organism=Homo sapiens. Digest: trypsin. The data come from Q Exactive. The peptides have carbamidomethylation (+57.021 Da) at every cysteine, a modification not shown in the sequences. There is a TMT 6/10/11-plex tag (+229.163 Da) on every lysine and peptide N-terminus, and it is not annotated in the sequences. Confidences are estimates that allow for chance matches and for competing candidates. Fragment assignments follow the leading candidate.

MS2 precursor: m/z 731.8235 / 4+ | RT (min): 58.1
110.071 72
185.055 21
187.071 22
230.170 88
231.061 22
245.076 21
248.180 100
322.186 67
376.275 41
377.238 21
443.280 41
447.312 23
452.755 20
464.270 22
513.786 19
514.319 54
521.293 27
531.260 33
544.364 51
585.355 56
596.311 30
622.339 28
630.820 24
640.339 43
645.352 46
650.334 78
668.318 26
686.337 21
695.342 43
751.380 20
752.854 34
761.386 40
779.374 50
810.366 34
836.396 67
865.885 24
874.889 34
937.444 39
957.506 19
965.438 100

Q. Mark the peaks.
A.
376.275 → y1
452.755 → y5++
596.311 → y8++
377.238 → b1
464.270 → b2
521.293 → b3
650.334 → b4
779.374 → b5
836.396 → b6
965.438 → b7
630.820 → y9-H3PO4++
695.342 → y10-H3PO4++
752.854 → y11-H3PO4++
810.366 → y12-H3PO4++
874.889 → y13-H3PO4++
622.339 → a4
751.380 → a5
937.444 → a7
230.170 → whole tag

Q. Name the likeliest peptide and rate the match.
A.
* FSGEEGEIEDDES[+79.9663]GTENREEK (95%)

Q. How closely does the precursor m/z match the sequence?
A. The calculated value is m/z 731.8235, and the resulting error is 0.0 ppm.

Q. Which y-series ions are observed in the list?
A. y1, y5 and y8.

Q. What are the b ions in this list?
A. b1, b2, b3, b4, b5, b6 and b7.

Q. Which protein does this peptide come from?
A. Thyroid hormone receptor-associated protein 3 (THRAP3, Q9Y2W1), residues 927 to 947.